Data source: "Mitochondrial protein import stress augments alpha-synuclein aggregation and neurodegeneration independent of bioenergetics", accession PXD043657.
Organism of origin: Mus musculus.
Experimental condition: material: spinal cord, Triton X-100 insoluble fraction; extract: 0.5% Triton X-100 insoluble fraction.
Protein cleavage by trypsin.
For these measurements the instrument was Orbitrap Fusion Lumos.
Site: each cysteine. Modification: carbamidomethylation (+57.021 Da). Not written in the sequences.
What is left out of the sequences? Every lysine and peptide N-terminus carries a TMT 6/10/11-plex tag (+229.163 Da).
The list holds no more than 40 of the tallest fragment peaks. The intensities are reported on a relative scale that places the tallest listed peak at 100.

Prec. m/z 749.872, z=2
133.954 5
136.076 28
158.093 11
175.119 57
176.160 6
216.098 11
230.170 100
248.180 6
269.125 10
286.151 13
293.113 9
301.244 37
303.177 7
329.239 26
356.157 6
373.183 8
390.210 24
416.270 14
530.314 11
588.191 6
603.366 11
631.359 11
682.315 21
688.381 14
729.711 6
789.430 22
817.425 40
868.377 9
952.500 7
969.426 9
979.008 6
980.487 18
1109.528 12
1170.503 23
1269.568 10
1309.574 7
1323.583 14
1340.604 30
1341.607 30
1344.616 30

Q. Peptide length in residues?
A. Residue count: 11.

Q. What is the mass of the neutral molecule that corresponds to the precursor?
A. A neutral mass of 1497.729 Da follows from (m/z − 1.00728) × 2.

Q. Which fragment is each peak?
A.
  175.119 y1 +R
  303.177 y2 +Q
  390.210 y3 +S
  682.315 y5 +YE
  868.377 y7 +GE
  969.426 y8 +T
  1170.503 y10 +SN
  329.239 b1 +V
  416.270 b2 +S
  530.314 b3 +N
  631.359 b4 +T
  688.381 b5 +G
  817.425 b6 +E
  980.487 b7 +Y
  1109.528 b8 +E
  158.093 y1-NH3
  286.151 y2-NH3
  373.183 y3-NH3
  301.244 a1
  603.366 a4
  789.430 a6
  216.098 int NT
  293.113 int EY
  136.076 imm(Y)
  230.170 tag ion

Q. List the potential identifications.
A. VSNTGEYESQR, probability 0.99

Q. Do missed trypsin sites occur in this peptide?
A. No site was missed.